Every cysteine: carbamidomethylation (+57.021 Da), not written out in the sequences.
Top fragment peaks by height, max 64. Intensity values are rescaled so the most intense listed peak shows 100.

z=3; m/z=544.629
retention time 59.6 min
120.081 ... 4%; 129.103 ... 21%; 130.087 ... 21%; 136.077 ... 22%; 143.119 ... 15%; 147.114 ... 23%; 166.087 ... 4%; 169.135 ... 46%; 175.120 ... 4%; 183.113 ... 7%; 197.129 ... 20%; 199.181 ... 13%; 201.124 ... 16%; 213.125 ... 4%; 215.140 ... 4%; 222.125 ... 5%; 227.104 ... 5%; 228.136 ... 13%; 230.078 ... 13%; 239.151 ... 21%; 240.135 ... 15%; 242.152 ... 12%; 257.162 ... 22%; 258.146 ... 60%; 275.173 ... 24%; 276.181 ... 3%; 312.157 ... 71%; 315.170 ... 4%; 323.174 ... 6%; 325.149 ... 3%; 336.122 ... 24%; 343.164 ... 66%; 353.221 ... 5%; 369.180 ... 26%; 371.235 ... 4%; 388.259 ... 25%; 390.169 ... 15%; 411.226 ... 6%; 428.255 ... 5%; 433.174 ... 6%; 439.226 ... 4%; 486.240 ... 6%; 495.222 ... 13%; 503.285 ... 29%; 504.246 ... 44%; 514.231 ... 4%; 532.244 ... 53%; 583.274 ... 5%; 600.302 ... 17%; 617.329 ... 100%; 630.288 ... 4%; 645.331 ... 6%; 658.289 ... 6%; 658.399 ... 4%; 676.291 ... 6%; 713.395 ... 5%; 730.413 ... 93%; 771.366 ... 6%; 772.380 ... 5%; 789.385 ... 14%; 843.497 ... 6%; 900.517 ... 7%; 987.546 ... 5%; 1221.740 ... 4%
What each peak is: [(129.103, "y1-H2O"), (130.087, "y1-NH3"), (136.077, "immonium Y"), (147.114, "y1"), (169.135, "a2"), (183.113, "int IS-H2O"), (197.129, "b2"), (201.124, "int IS"), (228.136, "int LN"), (230.078, "int ND"), (242.152, "int IQ"), (257.162, "y2-H2O"), (258.146, "y2-NH3"), (275.173, "y2"), (312.157, "b3"), (336.122, "int DGY"), (343.164, "int LND"), (369.180, "b4"), (371.235, "y3-NH3"), (388.259, "y3"), (503.285, "y4"), (504.246, "a5"), (514.231, "b5-H2O"), (532.244, "b5"), (600.302, "y5-NH3"), (617.329, "y5"), (645.331, "b6"), (730.413, "y6"), (771.366, "b8-H2O"), (789.385, "b8"), (843.497, "y7"), (900.517, "y8"), (987.546, "y9")]
Top candidate: PVDGYISGLLNDIQK
Conf.: firm
Modifications: none; Chemical formula: C73H118N18O24; Monoisotopic mass: 1630.8566 Da; Protein: Serine/threonine-protein kinase PAK 6 (PAK6, Q9NQU5); Measured neutral mass: 1630.865 Da

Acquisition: Material from Homo sapiens was analysed. Fragmentation type: HCD.